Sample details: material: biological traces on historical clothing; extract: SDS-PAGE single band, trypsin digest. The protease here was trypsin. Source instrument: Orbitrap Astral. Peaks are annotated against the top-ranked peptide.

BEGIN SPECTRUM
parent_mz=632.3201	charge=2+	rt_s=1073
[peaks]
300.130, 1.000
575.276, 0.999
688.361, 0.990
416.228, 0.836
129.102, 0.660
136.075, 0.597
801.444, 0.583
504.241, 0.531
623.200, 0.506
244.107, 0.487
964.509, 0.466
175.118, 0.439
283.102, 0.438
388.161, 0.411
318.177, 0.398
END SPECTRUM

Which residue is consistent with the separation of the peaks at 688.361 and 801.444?
The step is 113.083; leucine or isoleucine (L/I) has residue mass 113.084 and matches it.

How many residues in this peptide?
12 residues.

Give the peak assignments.
m/z 129.102: y_1-H2O
m/z 136.075: imm Y
m/z 283.102: b_3-NH3
m/z 300.130: b_3
m/z 318.177: y_3
m/z 504.241: y_5
m/z 575.276: y_6
m/z 688.361: y_7
m/z 801.444: y_8
m/z 964.509: y_9

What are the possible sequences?
NGQYILAGEGNK 99%